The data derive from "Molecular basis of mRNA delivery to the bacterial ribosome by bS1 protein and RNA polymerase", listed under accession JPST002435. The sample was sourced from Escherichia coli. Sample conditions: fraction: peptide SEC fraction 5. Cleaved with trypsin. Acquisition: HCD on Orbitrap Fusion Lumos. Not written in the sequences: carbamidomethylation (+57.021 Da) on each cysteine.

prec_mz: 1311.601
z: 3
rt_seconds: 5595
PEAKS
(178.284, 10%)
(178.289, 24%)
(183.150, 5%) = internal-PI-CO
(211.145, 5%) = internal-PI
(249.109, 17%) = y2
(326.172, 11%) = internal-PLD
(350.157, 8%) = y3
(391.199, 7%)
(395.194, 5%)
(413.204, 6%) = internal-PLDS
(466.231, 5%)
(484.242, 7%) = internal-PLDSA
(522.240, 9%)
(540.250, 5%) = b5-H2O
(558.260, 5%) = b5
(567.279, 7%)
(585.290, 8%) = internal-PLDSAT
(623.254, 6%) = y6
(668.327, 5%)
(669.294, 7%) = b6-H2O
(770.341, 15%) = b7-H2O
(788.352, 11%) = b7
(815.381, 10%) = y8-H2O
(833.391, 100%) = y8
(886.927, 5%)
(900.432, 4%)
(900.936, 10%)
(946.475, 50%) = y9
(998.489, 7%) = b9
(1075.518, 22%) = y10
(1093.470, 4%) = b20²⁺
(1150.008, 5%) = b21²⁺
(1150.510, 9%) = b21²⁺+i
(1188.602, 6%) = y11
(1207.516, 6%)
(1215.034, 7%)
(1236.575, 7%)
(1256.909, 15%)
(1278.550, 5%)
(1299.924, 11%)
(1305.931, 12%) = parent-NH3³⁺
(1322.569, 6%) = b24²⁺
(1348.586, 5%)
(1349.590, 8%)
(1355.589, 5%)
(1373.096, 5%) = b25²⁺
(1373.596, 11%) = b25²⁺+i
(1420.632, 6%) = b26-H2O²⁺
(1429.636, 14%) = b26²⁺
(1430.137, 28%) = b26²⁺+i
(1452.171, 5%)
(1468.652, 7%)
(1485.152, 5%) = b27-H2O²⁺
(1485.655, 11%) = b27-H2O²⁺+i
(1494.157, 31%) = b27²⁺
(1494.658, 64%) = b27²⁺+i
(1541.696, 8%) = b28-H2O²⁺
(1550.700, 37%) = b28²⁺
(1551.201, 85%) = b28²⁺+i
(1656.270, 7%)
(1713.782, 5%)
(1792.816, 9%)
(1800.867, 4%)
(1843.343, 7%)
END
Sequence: EPISMETPIGDDEDSHLGDFIEDTTLELPLDSATTE
ID confidence: probable, 90%
Calculated monoisotopic mass: 3931.7569 Da
Bonds covered: 13 of 35
Organism: Escherichia coli
Observed mass: 3931.781 Da
Peptide ends: one end was not made by the enzyme
Residues whose order the peaks leave open: E1-M5, E6-T7, P8-I9, G10-F20, E22-T24, P29-L30, D31-A33, T35-E36